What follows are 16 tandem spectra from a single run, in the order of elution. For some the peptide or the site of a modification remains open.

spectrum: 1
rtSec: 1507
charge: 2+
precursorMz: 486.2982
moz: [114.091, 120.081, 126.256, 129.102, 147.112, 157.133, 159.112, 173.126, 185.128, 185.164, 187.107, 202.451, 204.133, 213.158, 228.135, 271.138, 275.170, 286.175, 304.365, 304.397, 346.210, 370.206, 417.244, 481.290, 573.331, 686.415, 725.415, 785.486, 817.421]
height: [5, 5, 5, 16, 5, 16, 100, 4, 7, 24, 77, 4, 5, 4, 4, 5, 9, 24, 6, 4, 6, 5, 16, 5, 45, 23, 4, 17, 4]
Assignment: SVVIGVAAAGK
Chance of being right: 0.99
Close rivals: -
Fragment annotation:
y1-H2O	129.102
y1	147.112
a2	159.112
int VI-CO	185.164
b2	187.107
y2	204.133
int VI	213.158
int GVA	228.135
int AAAG	271.138
y3	275.170
b3	286.175
y4	346.210
y5	417.244
y7	573.331
y8	686.415
y9	785.486

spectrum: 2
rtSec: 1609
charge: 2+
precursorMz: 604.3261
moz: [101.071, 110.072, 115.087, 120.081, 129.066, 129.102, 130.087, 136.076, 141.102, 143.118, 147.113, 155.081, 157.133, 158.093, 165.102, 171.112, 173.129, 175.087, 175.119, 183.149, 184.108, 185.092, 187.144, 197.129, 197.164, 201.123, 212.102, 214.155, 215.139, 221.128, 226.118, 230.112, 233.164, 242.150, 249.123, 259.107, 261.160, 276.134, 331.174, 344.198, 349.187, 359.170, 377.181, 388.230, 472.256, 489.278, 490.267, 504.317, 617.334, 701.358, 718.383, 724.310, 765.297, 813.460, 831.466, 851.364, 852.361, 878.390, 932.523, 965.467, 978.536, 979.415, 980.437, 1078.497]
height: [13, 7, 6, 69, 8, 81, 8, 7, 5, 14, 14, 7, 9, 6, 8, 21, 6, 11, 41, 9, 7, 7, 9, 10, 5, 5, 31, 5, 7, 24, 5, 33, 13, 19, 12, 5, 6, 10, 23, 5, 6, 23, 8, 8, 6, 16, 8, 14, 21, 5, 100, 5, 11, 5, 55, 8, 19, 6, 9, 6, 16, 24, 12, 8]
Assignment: GATFITQTNVR
Chance of being right: 0.99
Close rivals: -
Fragment annotation:
a2	101.071
immonium F	120.081
b2	129.066
y1-NH3	158.093
y1	175.119
int IT-CO	187.144
int IT-H2O	197.129
b3-H2O	212.102
int IT	215.139
int TF-CO	221.128
b3	230.112
int FI-CO	233.164
int TF	249.123
int FI	261.160
a4	349.187
b4-H2O	359.170
b4	377.181
y3	388.230
b5-H2O	472.256
y4	489.278
b5	490.267
y5	617.334
b7-H2O	701.358
y6	718.383
y7-H2O	813.460
y7	831.466
y8	978.536

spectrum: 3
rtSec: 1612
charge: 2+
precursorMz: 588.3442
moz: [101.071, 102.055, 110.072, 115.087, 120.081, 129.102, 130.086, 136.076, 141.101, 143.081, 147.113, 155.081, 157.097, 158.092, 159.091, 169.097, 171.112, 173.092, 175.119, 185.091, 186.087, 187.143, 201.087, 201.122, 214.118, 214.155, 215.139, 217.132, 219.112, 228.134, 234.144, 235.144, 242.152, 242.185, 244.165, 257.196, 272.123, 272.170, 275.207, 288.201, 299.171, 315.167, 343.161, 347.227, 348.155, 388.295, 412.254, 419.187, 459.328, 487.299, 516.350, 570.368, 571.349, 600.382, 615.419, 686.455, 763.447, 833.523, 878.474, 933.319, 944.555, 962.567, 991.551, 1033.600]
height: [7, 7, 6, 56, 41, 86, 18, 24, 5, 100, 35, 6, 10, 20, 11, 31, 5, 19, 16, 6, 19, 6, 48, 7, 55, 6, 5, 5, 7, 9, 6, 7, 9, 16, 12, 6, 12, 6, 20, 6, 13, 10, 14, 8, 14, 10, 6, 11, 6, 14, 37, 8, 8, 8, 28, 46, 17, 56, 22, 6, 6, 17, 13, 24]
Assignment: AAAEFAVGALKK
Chance of being right: 0.99
Close rivals: -
Fragment annotation:
immonium E	102.055
a2	115.087
immonium F	120.081
y1-H2O	129.102
y1-NH3	130.086
b2	143.081
y1	147.113
int VG	157.097
int AV	171.112
int AE-CO	173.092
int AE	201.087
b3	214.118
int FA	219.112
int AVG	228.134
int GAL	242.152
int LK	242.185
y2-H2O	257.196
int AAE	272.123
y2	275.207
int AVGA	299.171
a4	315.167
b4	343.161
int AEF	348.155
y3	388.295
y4	459.328
y5	516.350
y6	615.419
y7	686.455
y8	833.523
y9-H2O	944.555
y9	962.567
y10	1033.600

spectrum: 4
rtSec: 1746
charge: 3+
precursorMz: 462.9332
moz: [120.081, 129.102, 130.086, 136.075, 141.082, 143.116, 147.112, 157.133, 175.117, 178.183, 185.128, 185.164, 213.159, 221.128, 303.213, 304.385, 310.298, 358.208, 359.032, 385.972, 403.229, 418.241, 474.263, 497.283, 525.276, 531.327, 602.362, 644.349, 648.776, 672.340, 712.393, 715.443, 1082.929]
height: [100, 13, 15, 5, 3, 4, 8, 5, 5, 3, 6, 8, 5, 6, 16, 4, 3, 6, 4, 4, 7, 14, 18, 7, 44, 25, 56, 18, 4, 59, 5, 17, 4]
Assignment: ERAPAFLALDRK
Chance of being right: 0.99
Close rivals: -
Fragment annotation:
immonium F	120.081
y1-H2O	129.102
y1-NH3	130.086
y1	147.112
int LA-CO	157.133
int LA	185.128
y2	303.213
y3	418.241
a5	497.283
b5	525.276
y4	531.327
y5	602.362
a6	644.349
b6	672.340
y6	715.443

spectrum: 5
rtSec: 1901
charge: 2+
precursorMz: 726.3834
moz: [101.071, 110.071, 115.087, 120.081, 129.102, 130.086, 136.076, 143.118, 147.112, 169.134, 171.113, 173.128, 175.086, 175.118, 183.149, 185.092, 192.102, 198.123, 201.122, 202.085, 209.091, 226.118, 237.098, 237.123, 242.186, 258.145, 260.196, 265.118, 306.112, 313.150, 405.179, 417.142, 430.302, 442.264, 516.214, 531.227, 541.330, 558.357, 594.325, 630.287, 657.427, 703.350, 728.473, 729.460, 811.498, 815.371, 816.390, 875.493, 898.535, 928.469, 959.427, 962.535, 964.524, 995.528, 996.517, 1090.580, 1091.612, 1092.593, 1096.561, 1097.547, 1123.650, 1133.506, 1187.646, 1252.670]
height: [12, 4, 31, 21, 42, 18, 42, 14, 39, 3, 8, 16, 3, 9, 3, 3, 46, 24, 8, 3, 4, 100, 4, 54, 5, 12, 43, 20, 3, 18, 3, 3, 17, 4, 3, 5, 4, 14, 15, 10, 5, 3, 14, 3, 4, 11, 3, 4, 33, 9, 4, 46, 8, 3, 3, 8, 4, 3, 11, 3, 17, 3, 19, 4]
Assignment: YTPQSMSVQGILK
Chance of being right: 0.99
Close rivals: -
Fragment annotation:
immonium Q	101.071
y1-H2O	129.102
y1-NH3	130.086
immonium Y	136.076
y1	147.112
a2	237.123
y2-H2O	242.186
y2	260.196
b2	265.118
int SMS	306.112
int PQS	313.150
int SMSV	405.179
y4	430.302
y5-NH3	541.330
y5	558.357
y11^2+	594.325
int PQSMSV	630.287
y6	657.427
y8	875.493
y9	962.535
y10	1090.580
y11	1187.646

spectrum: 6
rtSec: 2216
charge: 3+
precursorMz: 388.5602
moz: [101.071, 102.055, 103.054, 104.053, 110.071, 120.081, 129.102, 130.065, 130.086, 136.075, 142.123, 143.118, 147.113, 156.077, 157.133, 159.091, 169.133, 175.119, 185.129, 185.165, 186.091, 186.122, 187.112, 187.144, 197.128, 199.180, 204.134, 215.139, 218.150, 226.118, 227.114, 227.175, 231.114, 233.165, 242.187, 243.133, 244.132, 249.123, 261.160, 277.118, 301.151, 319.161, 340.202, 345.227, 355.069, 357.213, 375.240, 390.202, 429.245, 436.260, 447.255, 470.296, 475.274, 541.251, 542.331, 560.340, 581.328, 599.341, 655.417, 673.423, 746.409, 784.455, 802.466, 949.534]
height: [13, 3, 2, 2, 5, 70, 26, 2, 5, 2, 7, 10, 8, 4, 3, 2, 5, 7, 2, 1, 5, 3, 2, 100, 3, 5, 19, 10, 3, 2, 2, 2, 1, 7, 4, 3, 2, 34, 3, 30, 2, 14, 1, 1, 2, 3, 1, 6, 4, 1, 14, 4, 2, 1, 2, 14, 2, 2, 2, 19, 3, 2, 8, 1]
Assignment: TIFEIIKDGK
Chance of being right: 0.99
Close rivals: -
Fragment annotation:
immonium E	102.055
immonium F	120.081
y1-H2O	129.102
y1-NH3	130.086
y1	147.113
y2-H2O	186.122
a2	187.144
b2-H2O	197.128
int II-CO	199.180
y2	204.134
b2	215.139
int II	227.175
int IF-CO	233.165
int IK	242.187
int EI	243.133
int FE-CO	249.123
int IF	261.160
int FE	277.118
y3-H2O	301.151
y3	319.161
int IKD	357.213
int IFE	390.202
y4-H2O	429.245
y4	447.255
int IIKD	470.296
y8^2+	475.274
y5-H2O	542.331
y5	560.340
y6-H2O	655.417
y6	673.423
y7-H2O	784.455
y7	802.466
y8	949.534

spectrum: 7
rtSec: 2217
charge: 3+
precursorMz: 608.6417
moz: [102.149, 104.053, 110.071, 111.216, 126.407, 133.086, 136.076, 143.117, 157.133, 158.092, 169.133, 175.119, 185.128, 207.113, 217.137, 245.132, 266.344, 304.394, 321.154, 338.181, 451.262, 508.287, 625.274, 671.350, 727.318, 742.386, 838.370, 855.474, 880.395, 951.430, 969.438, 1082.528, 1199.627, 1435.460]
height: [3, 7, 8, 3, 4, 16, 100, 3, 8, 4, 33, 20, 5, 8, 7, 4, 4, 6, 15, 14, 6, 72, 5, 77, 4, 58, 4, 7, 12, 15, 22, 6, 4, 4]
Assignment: IMNEHTATALAYGIYR
Chance of being right: 0.99
Close rivals: -
Fragment annotation:
immonium M	104.053
immonium H	110.071
immonium Y	136.076
int AL-CO	157.133
y1-NH3	158.092
y1	175.119
int AL	185.128
a2	217.137
b2	245.132
y2-NH3	321.154
y2	338.181
y3	451.262
y4	508.287
b5	625.274
y5	671.350
y6	742.386
y7	855.474
b8-H2O	880.395
b9-H2O	951.430
b9	969.438
b10	1082.528
y11	1199.627

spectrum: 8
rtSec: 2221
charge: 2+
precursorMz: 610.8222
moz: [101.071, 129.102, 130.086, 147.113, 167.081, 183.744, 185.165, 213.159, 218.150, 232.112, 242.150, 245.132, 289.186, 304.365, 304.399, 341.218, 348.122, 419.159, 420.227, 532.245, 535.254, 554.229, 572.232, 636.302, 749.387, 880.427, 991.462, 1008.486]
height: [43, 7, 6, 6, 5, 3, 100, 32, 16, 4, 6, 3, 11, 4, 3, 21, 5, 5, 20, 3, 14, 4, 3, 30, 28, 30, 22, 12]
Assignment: VIQMLTDMAAK
Chance of being right: 0.99
Close rivals: -
Fragment annotation:
immonium Q	101.071
y1-H2O	129.102
y1-NH3	130.086
y1	147.113
a2	185.165
b2	213.159
y2	218.150
int IQ	242.150
int ML	245.132
y3	289.186
b3	341.218
int TDM	348.122
int TDMA	419.159
y4	420.227
y5	535.254
y6	636.302
y7	749.387
y8	880.427
y9-NH3	991.462
y9	1008.486

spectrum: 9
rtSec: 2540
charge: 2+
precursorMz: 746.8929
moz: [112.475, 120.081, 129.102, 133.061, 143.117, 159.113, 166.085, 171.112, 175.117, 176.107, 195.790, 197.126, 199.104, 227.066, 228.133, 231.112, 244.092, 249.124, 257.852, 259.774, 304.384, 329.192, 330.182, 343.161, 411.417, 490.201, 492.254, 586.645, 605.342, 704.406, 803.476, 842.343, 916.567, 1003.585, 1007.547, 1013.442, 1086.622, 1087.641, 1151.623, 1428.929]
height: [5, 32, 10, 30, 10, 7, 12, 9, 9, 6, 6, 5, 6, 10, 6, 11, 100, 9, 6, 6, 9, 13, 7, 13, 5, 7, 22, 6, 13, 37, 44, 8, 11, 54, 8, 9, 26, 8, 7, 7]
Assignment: DQVM[+15.9949]SLVVLYGPR
Chance of being right: 0.99
Close rivals: -
Fragment annotation:
y1	175.117
b2-NH3	227.066
int QV	228.133
b2	244.092
y3	329.192
b3	343.161
b4	490.201
y4	492.254
y5	605.342
y6	704.406
y7	803.476
y8	916.567
y9	1003.585
y10-CH4SO	1086.622

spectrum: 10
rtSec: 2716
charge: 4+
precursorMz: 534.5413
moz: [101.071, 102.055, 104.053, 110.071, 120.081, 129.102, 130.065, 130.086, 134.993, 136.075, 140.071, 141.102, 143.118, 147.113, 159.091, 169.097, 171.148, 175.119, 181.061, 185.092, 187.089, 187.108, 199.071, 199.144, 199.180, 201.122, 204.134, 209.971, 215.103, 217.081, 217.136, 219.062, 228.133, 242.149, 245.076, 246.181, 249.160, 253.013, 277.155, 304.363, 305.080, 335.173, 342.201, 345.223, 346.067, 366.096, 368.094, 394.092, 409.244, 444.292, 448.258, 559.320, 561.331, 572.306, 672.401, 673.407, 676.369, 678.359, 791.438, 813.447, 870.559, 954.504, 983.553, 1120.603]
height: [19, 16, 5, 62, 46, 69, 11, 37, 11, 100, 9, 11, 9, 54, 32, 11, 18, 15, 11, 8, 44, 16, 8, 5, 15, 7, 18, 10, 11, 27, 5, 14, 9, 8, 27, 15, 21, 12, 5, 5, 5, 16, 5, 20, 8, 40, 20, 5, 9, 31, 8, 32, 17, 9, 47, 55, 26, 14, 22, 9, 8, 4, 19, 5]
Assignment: VDEESKLTLHGLLQYYVK
Chance of being right: 0.90
Close rivals: -
Fragment annotation:
immonium Q	101.071
immonium E	102.055
immonium H	110.071
y1-H2O	129.102
y1-NH3	130.086
immonium Y	136.075
y1	147.113
a2	187.108
b2	215.103
y2	246.181
y3	409.244
y4	572.306
y6	813.447
y8	983.553
y9	1120.603

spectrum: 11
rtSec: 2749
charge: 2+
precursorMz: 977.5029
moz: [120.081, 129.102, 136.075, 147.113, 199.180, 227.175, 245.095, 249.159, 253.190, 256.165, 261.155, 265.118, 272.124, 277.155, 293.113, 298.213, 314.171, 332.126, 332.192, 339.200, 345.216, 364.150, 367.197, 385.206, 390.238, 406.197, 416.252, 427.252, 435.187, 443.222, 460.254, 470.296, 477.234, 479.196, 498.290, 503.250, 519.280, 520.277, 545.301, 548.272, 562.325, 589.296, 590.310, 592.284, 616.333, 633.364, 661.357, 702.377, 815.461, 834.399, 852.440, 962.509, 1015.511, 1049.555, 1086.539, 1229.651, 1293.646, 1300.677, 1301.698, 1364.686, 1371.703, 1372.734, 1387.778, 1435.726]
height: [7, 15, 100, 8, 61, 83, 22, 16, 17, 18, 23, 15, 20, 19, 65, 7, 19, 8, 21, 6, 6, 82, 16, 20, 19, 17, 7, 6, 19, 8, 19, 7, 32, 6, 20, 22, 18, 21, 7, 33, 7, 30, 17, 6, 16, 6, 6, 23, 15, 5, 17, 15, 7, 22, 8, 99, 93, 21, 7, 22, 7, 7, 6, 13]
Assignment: LLYEAAPM[+15.9949]SFLLEQAGGK
Chance of being right: 0.99
Close rivals: -
Fragment annotation:
immonium F	120.081
y1-H2O	129.102
immonium Y	136.075
y1	147.113
a2	199.180
b2	227.175
int PM[+15.9949]	245.095
int LY-CO	249.159
y3	261.155
int YE-CO	265.118
int EAA	272.124
int LY	277.155
int YE	293.113
int PM[+15.9949]S	332.126
y4	332.192
int YEA	364.150
b3	390.238
int LYE	406.197
int YEAA	435.187
y5-NH3	443.222
y5	460.254
int LYEA	477.234
int PM[+15.9949]SF	479.196
b4	519.280
y6	589.296
int PM[+15.9949]SFL	592.284
a6	633.364
b6	661.357
y7	702.377
y8	815.461
y10	1049.555
y12-CH4SO	1229.651
y12	1293.646
y13	1364.686
y14	1435.726

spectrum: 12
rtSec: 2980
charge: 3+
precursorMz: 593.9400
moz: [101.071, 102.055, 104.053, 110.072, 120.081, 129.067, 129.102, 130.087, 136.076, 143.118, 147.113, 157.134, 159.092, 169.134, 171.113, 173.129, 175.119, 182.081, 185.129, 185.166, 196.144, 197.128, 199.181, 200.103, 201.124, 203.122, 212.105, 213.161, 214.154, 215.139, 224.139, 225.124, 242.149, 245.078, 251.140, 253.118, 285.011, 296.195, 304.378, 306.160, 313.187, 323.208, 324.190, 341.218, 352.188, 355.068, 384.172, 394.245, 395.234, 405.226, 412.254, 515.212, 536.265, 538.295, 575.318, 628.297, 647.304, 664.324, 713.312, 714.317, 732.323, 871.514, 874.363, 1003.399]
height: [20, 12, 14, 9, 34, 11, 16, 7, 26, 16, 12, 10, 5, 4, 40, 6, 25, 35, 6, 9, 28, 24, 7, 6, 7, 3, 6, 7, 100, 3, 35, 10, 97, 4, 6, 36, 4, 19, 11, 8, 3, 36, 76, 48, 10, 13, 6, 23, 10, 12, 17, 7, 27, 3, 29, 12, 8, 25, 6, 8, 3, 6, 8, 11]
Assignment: M[+15.9949]VHMLMDELQMVMR
Chance of being right: 0.55
Close rivals: MVHM[+15.9949]LMDELQMVMR (0.40)
Fragment annotation (top candidate):
immonium Q	101.071
immonium E	102.055
immonium M	104.053
immonium H	110.072
y1	175.119
y2	306.160
b3	384.172
y3	405.226
b4	515.212
y4	536.265
b5	628.297
y5-NH3	647.304
y5	664.324
b7	874.363
b8	1003.399

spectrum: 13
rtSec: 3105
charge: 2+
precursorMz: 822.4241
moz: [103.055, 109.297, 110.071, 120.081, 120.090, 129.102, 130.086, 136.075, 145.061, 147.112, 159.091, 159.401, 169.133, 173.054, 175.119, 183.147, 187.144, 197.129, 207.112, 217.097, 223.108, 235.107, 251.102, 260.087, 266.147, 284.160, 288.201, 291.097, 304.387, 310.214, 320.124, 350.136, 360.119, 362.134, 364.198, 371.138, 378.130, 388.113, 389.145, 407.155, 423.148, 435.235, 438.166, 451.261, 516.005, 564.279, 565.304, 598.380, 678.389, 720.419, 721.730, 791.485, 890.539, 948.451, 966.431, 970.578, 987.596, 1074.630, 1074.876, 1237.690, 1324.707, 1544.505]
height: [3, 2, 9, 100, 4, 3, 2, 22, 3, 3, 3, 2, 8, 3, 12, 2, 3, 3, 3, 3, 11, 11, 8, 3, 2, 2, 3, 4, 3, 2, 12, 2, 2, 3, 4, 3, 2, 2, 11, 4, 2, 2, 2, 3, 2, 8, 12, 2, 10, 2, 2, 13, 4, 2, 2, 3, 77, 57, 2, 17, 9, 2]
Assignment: GDFSYSPVLINYLR
Chance of being right: 0.99
Close rivals: -
Fragment annotation:
immonium F	120.081
immonium Y	136.075
a2	145.061
int PV-CO	169.133
b2	173.054
y1	175.119
int PV	197.129
int FS-CO	207.112
int FS-H2O	217.097
int SY-CO	223.108
int FS	235.107
int SY	251.102
int SPV-H2O	266.147
int SPV	284.160
y2	288.201
b3	320.124
int DFS	350.136
b4-H2O	389.145
b4	407.155
y3	451.261
y4	565.304
y5	678.389
y6	791.485
y7	890.539
b9-H2O	948.451
y8-NH3	970.578
y8	987.596
y9	1074.630
y10	1237.690
y11	1324.707

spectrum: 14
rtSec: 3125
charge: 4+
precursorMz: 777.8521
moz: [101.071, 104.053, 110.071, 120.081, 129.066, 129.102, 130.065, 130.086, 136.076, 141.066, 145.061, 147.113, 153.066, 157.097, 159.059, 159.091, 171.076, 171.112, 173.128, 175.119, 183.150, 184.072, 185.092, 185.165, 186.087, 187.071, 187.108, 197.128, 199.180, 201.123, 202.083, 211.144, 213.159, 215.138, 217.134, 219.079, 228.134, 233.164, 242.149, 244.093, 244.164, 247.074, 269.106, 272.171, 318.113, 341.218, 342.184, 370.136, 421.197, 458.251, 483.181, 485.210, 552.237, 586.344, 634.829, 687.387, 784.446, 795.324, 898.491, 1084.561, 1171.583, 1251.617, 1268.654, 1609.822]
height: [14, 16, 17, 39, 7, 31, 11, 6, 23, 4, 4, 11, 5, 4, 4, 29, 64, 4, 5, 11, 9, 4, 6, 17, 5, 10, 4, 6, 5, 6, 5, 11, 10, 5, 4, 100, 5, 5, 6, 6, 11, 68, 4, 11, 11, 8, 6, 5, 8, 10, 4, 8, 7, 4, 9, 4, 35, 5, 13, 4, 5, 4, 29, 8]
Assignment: DMAGGAGEGGEPWHM[+15.9949]PLMPSWNPTKWPR
Chance of being right: 0.75
Close rivals: DMAGGAGEGGEPWHMPLM[+15.9949]PSWNPTKWPR (0.10)
Fragment annotation (top candidate):
int AG-CO	101.071
immonium M	104.053
immonium H	110.071
int AG	129.066
int PS-CO	157.097
immonium W	159.091
y1	175.119
int PL-CO	183.150
int PS	185.092
int AGG	186.087
int GE	187.071
int PL	211.144
a2	219.079
int GEG	244.093
b2	247.074
y2	272.171
b3	318.113
int PLM	342.184
int PWH	421.197
y3	458.251
int PSWN	485.210
y4	586.344
y10^2+	634.829
y5	687.387
y6	784.446
y7	898.491
y8	1084.561
y9	1171.583
y10-NH3	1251.617
y10	1268.654
y13	1609.822

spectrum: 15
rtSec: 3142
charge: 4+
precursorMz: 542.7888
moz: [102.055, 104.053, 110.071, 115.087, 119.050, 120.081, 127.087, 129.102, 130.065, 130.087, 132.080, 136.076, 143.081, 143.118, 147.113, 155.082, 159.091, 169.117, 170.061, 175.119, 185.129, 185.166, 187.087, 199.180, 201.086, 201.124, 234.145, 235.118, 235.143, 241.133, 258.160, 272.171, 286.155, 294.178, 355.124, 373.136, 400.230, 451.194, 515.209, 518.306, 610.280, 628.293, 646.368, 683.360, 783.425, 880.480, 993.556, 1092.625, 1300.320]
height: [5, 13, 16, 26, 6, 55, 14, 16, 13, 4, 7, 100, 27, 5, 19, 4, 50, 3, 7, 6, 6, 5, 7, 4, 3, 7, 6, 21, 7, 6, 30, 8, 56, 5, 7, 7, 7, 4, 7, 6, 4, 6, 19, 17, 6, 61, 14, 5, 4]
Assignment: AAEGADIYVWVLPHQFVPR
Chance of being right: 0.99
Close rivals: -
Fragment annotation:
immonium E	102.055
immonium H	110.071
a2	115.087
immonium F	120.081
immonium Y	136.076
b2	143.081
immonium W	159.091
y1	175.119
int AE	201.086
int PH	235.118
int VW-CO	258.160
y2	272.171
int VW	286.155
int EGAD	373.136
b6	515.209
y4	518.306
b7-H2O	610.280
b7	628.293
y5	646.368
y6	783.425
y7	880.480
y8	993.556
y9	1092.625

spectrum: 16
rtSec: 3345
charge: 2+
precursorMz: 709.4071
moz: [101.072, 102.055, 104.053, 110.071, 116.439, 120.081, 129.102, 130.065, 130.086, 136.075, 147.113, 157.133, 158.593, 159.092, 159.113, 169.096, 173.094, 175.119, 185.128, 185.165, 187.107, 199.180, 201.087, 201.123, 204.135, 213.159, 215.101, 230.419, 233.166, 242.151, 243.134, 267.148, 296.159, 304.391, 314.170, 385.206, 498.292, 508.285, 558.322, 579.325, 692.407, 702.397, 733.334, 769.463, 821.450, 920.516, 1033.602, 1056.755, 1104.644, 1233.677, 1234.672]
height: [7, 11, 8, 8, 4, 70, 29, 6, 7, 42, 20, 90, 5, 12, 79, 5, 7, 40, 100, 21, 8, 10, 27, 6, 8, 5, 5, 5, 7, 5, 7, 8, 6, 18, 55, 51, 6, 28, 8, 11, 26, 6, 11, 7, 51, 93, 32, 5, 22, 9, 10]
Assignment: ALEAIVELASFVR
Chance of being right: 0.99
Close rivals: -
Fragment annotation:
immonium E	102.055
immonium F	120.081
a2	157.133
int EA-CO	173.094
y1	175.119
b2	185.128
int IV-CO	185.165
int EA	201.087
int IV	213.159
int LE	243.134
b3-H2O	296.159
b3	314.170
b4	385.206
b5	498.292
y4	508.285
y5	579.325
y6	692.407
y7	821.450
y8	920.516
y9	1033.602
y10	1104.644
y11	1233.677
y11 M+1	1234.672

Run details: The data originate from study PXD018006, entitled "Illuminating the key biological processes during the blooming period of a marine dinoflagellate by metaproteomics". The material is from Prorocentrum donghaiense. Conditions of this sample: material: cells (field phytoplankton); setting: coastal sea, dinoflagellate bloom area; extract: tryptic peptides, high-pH reversed-phase fraction. Proteins were digested with trypsin. Acquisition: HCD on Q Exactive HF.